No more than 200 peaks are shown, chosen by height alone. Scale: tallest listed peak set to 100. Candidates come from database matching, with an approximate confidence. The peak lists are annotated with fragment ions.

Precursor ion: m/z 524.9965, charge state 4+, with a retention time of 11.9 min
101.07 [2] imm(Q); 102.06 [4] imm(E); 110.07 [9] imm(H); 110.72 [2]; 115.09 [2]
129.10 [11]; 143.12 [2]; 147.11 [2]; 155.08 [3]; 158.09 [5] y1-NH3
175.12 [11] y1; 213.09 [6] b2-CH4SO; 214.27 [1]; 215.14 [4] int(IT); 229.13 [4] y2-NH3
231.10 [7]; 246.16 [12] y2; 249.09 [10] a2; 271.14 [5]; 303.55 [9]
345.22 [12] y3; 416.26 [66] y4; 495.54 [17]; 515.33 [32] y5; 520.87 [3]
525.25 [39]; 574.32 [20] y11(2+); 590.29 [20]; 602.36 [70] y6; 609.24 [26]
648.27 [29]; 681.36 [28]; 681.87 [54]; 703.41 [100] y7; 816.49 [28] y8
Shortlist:
- M[+15.9949]EEEASEQHGHITSVAVAR, probability 0.99
Mods: oxidation on M1
Share of listed intensity explained: 60%
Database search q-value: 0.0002
From protein: Uncharacterized protein (CHLRE_08g364450v5, A8J3X9)
Species: Chlamydomonas reinhardtii

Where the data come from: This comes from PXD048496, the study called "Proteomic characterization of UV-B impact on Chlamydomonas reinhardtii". The sample is from Chlamydomonas reinhardtii. Experimental condition: material: cells, membrane-enriched pellet; treatment: UV-B; time: 16 h; medium: High Salt Medium. Cleaved with trypsin. The spectra were recorded on Q Exactive HF.